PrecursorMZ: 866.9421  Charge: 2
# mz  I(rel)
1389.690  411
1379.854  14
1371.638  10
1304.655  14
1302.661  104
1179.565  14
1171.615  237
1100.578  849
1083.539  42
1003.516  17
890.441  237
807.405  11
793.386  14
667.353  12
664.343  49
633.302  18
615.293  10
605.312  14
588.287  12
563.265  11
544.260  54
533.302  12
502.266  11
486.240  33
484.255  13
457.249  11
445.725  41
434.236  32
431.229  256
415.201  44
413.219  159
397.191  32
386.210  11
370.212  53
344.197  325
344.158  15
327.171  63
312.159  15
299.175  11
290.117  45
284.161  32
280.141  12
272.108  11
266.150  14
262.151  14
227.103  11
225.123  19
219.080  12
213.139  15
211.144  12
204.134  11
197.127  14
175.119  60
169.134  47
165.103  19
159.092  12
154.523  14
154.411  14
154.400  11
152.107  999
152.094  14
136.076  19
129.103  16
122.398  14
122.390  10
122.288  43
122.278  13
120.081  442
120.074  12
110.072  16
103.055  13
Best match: FK[+68.0262]SMAPLPEMVATSR
Match probability: 0.99
Other possibilities: n/a
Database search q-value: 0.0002
Source protein: Methyl-accepting chemotaxis protein II (tar, P07017)
Location: 107-121
Measured neutral mass: 1731.870 Da
Marked peaks: 120.081 (F immonium) | 175.119 (y1) | 211.144 (int. PL) | 219.080 (int. SM) | 227.103 (int. PE) | 262.151 (y2) | 266.150 (int. K[+68.0262]S-H2O) | 272.108 (int. SMA-H2O) | 284.161 (int. K[+68.0262]S) | 290.117 (int. SMA) | 327.171 (b2-NH3) | 344.197 (b2) | 397.191 (int. K[+68.0262]SM-H2O) | 413.219 (b3-H2O) | 415.201 (int. K[+68.0262]SM) | 431.229 (b3) | 434.236 (y4) | 445.725 (y8++) | 486.240 (int. K[+68.0262]SMA) | 502.266 (y9++) | 533.302 (y5) | 544.260 (b4-H2O) | 605.312 (a5) | 615.293 (b5-H2O) | 633.302 (b5) | 664.343 (y6) | 667.353 (int. PLPEMV) | 793.386 (y7) | 890.441 (y8) | 1003.516 (y9) | 1083.539 (y10-NH3) | 1100.578 (y10) | 1171.615 (y11) | 1302.661 (y12) | 1389.690 (y13)

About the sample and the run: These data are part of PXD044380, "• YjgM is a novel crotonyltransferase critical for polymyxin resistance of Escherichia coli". The biological source of the sample is Escherichia coli. The sample: material: whole-cell protein; genotype: wild type; extract: crotonyl-lysine peptide enrichment. Protease used: trypsin. MS/MS on Q Exactive, fragmentation by HCD.